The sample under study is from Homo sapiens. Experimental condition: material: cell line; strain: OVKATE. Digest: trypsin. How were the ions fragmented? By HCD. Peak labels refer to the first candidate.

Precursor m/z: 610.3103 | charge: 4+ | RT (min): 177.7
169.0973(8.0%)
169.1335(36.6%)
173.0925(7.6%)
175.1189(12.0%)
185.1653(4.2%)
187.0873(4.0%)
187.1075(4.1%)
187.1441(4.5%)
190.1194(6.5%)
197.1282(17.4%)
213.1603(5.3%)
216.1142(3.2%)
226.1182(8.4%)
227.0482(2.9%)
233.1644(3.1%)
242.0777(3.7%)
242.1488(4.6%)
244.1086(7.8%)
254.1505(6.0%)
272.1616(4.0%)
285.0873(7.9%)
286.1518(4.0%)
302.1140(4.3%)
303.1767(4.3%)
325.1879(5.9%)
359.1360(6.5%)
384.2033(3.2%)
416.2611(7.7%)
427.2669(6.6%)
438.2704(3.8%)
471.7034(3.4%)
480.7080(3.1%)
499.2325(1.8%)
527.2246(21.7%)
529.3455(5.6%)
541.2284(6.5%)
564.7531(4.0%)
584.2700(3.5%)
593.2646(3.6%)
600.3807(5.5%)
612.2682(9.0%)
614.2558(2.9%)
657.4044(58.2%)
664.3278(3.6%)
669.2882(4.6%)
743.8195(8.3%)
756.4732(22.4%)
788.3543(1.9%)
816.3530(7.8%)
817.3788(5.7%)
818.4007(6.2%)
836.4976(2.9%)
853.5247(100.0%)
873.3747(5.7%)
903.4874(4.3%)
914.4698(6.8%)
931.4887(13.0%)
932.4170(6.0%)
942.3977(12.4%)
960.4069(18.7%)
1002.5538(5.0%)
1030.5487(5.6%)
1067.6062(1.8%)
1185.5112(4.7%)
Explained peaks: y1 = 175.1189, y2 = 303.1767, y3 = 416.2611, y4 = 529.3455, y5 = 600.3807, y6 = 657.4044, y7 = 756.4732, y8 = 853.5247, y8²⁺ = 427.2669, b4 = 541.2284, b5 = 612.2682, b6 = 669.2882, b7 = 816.3530, b8 = 873.3747, b9 = 960.4069, b9²⁺ = 480.7080, b11²⁺ = 564.7531, b12 = 1185.5112, b12²⁺ = 593.2646, b14²⁺ = 743.8195, y2-NH3 = 286.1518, y8-NH3 = 836.4976, b9-H2O = 942.3977, b9-H2O²⁺ = 471.7034, a5 = 584.2700, a9 = 932.4170, internal-PA = 169.0973, internal-VP-CO = 169.1335, internal-VP = 197.1282, internal-GW-CO = 216.1142, internal-PAG = 226.1182, internal-IQ = 242.1488, internal-GW = 244.1086, internal-PVG = 254.1505, internal-WD = 302.1140, internal-PVGA = 325.1879, internal-GWD = 359.1360, internal-PVGAL = 438.2704, internal-PAGWD = 527.2246
Possible identities:
1. RSC(cam)HAGFGSPAGWDVPVGALIQR (near certain, 99%)
Molecular formula: C107H164N34O30S
Monoisotopic mass: 2437.2073 Da
Bonds covered: 17 of 22
Species: Homo sapiens